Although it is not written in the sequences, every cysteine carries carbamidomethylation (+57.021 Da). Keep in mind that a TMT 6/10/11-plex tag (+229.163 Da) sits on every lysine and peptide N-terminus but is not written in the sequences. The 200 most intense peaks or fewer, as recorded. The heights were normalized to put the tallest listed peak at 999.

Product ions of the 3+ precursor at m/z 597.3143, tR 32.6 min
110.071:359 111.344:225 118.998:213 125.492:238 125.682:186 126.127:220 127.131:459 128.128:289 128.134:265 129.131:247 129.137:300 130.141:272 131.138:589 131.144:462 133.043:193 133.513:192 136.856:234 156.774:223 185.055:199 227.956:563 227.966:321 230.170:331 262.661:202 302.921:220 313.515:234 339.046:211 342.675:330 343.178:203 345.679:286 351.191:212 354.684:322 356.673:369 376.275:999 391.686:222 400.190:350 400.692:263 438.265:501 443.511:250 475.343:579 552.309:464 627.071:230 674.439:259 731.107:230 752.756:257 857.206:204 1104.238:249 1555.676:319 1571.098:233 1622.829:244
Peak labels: 376.275: y1 +K, 475.343: y2 +V, 674.439: y4 +AQ, 438.265: b2 +AH, 552.309: b3 +N, 356.673: b4++ +C, 400.190: b5++ +S, 110.071: H immonium, 133.043: C(cam) immonium, 230.170: cleaved tag, 126.127: reporter ion, 127.131: reporter ion, 128.128: reporter ion, 128.134: reporter ion, 129.131: reporter ion, 129.137: reporter ion, 130.141: reporter ion, 131.138: reporter ion, 131.144: reporter ion, 400.692: b5++ isotope
Likeliest peptide: AHNCSTTDAQVK
P(correct): 0.99
Modifications: only the fixed ones; Cleavages seen: 7 of 11; Measured neutral mass: 1788.921 Da; Order taken from the database: A1-H2, T6-D8, A9-Q10

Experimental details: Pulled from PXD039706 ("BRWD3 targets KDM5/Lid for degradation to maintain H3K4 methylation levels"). Taxonomy: Drosophila melanogaster. The sample: material: embryos; time: 18-24 h after egg laying; extract: anti-HA immunoprecipitation; mixed conditions: BRWD3-HA IP and Oregon-R control IP, 3 replicates each. The digestion used trypsin. Spectra from Orbitrap Fusion, fragmentation method HCD.